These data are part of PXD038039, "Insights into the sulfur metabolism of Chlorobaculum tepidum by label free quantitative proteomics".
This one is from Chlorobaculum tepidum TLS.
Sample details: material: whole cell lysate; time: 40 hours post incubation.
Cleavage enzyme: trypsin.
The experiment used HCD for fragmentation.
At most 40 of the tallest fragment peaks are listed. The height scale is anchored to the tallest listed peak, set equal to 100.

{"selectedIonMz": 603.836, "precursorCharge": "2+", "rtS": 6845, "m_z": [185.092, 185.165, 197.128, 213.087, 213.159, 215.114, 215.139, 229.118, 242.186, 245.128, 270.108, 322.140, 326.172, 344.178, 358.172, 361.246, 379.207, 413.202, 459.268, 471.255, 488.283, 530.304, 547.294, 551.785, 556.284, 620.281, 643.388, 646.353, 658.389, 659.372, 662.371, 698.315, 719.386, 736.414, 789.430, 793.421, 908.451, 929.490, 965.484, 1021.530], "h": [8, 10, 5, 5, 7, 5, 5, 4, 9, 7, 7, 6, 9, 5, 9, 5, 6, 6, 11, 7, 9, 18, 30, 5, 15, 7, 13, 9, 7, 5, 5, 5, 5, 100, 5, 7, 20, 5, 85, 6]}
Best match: LKGGDPFIFGR
Assignment confidence: 99%
Calculated monoisotopic mass: 1205.6557 Da
Matched intensity: 59%
Backbone bonds with an ion: 5 of 10
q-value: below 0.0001
Protein match: uroporphyrinogen-III C-methyltransferase (CT2238, Q8KAC5)
Precursor neutral mass: 1205.657 Da
Matched peaks:
  379.207 y3
  736.414 y6
  908.451 y8
  965.484 y9
  547.294 y10++
  242.186 b2
  471.255 b5
  215.114 y2-NH3
  719.386 y6-NH3
  213.087 int(DP)
  245.128 int(PF)
  270.108 int(GDP)
  358.172 int(KGGD)
Probably co-isolated: SPLDFSEAAIR (2+, m/z 603.31): b2 185.092, b4 413.202, y6 646.353, y7 793.421, y9 1021.530